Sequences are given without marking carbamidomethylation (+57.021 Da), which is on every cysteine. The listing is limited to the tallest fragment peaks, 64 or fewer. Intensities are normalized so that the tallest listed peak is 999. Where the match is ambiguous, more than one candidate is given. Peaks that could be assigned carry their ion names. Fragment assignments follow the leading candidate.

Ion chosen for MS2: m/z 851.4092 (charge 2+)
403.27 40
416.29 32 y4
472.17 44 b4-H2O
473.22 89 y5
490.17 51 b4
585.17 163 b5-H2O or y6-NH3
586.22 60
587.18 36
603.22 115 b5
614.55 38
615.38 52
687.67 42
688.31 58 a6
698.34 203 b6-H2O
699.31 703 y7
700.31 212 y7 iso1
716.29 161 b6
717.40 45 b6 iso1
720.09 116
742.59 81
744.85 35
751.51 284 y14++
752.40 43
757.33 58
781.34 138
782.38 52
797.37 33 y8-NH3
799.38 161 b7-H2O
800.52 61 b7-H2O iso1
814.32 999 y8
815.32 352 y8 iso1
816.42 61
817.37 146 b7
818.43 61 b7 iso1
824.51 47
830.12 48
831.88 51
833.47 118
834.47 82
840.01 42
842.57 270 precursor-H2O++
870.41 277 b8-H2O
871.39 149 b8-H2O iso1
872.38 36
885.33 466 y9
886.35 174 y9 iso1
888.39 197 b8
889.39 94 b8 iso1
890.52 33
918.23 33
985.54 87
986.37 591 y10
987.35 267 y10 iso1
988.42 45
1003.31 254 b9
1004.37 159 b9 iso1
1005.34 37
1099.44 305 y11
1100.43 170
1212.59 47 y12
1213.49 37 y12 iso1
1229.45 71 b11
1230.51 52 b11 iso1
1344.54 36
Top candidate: TVCEILTADPEGGPSR [0.99]
Modifications: only the fixed ones | Chemical formula: C70H116N20O27S | Precursor error: -0.1 ppm | Explained intensity: 81% | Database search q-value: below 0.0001 | Residues whose order the peaks leave open: T1-V2, C3-E4, P10-E11, G13-R16

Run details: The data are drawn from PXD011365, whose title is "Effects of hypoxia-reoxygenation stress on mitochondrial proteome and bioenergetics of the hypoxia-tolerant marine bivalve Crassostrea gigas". Sample organism: Magallana gigas. Sample conditions: material: gill mitochondria; extract: phosphoprotein-enriched mitochondrial proteins. Proteolytic enzyme: trypsin. The fragment scans are low resolution (about ±0.5 m/z).